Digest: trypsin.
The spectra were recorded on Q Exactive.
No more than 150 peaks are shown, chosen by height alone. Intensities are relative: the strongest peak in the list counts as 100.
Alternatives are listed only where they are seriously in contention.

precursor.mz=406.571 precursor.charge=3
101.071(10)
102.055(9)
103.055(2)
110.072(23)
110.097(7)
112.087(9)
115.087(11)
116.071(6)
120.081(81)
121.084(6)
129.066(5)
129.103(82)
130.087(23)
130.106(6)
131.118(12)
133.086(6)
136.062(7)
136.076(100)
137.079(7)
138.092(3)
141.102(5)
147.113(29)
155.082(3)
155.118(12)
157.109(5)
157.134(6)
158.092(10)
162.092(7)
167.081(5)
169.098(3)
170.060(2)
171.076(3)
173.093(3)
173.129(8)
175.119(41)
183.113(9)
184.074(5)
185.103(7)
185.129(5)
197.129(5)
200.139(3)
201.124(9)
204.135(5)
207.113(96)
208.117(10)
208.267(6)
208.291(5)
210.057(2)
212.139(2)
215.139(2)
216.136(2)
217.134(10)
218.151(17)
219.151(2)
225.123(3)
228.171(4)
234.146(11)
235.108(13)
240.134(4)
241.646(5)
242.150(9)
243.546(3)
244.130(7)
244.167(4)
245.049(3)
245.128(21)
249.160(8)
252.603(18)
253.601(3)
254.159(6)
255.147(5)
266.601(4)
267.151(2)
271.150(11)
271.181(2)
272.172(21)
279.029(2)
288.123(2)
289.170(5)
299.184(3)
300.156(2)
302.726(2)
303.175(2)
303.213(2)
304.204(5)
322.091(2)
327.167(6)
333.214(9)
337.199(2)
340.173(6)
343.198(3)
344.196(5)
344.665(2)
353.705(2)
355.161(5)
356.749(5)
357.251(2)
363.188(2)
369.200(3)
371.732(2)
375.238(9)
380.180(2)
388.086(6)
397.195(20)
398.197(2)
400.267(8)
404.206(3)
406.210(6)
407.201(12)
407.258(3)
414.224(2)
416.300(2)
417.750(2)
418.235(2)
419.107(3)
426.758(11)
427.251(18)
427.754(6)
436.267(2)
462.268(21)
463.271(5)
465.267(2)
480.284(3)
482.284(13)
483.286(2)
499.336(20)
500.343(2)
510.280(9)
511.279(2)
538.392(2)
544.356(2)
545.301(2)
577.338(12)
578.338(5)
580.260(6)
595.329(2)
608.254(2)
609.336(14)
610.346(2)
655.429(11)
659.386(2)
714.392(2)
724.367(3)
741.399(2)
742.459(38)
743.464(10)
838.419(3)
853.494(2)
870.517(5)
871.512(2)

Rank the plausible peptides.
AYIQSGVVKPR
How sure: confident

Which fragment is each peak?
- Imm-Q, 101.071
- Imm-R-NH3, 112.087
- Imm-Y, 136.076
- Imm-Y iso1, 137.079
- y1-H2O, 157.109
- y1-NH3, 158.092
- y1, 175.119
- a2, 207.113
- a2 iso1, 208.117
- b2, 235.108
- internal SGV, 244.130
- y2-H2O, 254.159
- y2-NH3, 255.147
- y2, 272.172
- internal SGVV, 343.198
- y7^2+, 371.732
- y3, 400.267
- y8-H2O^2+, 426.758
- y8-NH3^2+, 427.251
- y8-NH3^2+ iso1, 427.754
- y4, 499.336
- y4 iso1, 500.343
- y6, 655.429
- y7, 742.459
- y7 iso1, 743.464
- y8-NH3, 853.494
- y8, 870.517

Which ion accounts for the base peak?
The peak at m/z 136.076 belongs to Imm-Y, i.e. the immonium ion of tyrosine.